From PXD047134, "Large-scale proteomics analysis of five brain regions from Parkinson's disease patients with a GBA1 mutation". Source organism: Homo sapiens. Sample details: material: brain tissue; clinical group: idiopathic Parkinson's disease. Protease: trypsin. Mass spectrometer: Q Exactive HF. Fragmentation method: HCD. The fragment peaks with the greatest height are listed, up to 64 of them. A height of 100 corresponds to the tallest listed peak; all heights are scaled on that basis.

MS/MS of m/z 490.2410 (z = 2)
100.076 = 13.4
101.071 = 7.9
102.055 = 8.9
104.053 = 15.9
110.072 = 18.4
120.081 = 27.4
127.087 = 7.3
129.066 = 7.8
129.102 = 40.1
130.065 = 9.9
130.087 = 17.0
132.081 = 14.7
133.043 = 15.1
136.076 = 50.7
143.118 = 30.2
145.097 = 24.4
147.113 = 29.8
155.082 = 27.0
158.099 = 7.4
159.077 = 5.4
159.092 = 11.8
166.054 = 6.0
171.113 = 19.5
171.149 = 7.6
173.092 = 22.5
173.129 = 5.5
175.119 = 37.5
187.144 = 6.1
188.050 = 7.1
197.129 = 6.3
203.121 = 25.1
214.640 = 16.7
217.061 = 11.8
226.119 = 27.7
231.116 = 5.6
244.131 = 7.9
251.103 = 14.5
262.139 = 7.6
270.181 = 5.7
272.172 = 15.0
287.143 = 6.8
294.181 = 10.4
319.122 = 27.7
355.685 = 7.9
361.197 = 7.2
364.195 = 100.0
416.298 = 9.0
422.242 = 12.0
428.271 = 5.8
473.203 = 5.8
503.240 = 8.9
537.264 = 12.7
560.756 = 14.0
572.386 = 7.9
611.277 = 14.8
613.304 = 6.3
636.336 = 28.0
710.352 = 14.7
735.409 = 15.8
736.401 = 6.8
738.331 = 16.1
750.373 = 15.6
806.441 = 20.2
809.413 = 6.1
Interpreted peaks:
147.113: y1 +K
738.331: y6
129.066: b2 +AG
129.102: y1-H2O
130.087: y1-NH3
101.071: a2
102.055: E immonium
120.081: F immonium
Peptide call: AGLGEEFEK - 0.90
Modifications: none
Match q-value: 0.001
Species: Homo sapiens
Precursor neutral mass: 978.467 Da
Apparently also in the isolation window: ATAVVDGAFK (2+), giving b2 173.092, b3 244.131, y2 294.181, y4 422.242, y5 537.264, y6 636.336, y7 735.409, y8 806.441